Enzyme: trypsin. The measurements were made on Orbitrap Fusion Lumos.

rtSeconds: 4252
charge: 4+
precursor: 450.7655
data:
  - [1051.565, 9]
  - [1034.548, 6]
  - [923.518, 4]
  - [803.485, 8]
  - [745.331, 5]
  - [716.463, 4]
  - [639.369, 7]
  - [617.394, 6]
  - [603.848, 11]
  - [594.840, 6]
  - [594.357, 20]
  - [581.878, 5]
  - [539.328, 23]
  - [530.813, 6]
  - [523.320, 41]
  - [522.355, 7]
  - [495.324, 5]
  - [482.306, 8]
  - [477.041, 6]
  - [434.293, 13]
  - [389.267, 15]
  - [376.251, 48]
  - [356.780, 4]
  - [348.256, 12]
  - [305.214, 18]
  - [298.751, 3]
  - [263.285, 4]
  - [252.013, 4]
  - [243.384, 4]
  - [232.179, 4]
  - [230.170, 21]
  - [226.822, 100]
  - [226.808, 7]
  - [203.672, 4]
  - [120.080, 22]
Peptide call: (+304.21)-AFAENWLGK(+304.21)R
Est. probability: 99%
Modified residues: a TMTpro tag on the N-terminus and a TMTpro tag on K9
Precursor mass error: -0.6 ppm
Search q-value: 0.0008
Neutral mass: 1799.033 Da
Residues the ladder does not order: L7-R10
Peak labels: 120.080 [imm(F)]; 305.214 [intact tag]; 348.256 [a1]; 376.251 [b1]; 389.267 [y4++]; 482.306 [y5++]; 495.324 [a2]; 523.320 [b2]; 530.813 [y6-NH3++]; 539.328 [y6++]; 594.357 [b3]; 594.840 [y7-H2O++]; 603.848 [y7++]; 639.369 [y8++]